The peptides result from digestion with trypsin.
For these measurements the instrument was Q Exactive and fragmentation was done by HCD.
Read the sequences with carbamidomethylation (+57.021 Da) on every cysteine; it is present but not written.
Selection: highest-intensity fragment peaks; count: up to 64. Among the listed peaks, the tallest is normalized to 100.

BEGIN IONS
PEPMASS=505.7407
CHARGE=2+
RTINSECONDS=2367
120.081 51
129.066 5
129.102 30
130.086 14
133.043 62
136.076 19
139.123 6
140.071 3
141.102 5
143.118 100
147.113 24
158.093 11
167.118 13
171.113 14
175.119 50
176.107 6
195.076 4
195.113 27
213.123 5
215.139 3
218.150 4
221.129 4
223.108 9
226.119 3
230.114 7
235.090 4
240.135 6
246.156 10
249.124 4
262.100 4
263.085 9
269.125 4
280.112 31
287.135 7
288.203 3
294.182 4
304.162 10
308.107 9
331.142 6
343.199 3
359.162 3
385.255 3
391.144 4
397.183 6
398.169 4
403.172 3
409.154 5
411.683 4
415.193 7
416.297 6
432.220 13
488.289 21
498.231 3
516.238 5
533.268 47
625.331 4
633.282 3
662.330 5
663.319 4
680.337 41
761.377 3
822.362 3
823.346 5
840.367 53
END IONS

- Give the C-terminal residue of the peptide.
  That is arginine (R).

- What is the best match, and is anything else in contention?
  1. GICFTQER (confidence 99%)

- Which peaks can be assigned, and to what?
  a2 143.12, Imm-C(cam) 133.04, y6 840.37, Imm-F 120.08, y1 175.12, y4 533.27, y5 680.34, internal CF-28 280.11, b2 171.11, y3 432.22, y1-17 158.09, y2 304.16, internal CF 308.11, internal TQ 230.11, y2-17 287.14, y3-17 415.19, b3 331.14, y6-17 823.35, internal CFT 409.15, y4-17 516.24, y5-18 662.33, internal CFT-18 391.14, y6-18(2+) 411.68, internal FT-28 221.13, internal FT 249.12, y6-18 822.36

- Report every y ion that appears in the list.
  y1, y2, y3, y4, y5 and y6.

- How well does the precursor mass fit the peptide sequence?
  Expected m/z 505.7398; deviation +1.7 ppm.

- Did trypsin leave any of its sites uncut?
  None were missed.

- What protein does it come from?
  Lipoprotein (TDE_2457, Q73JQ2), residues 98 to 105.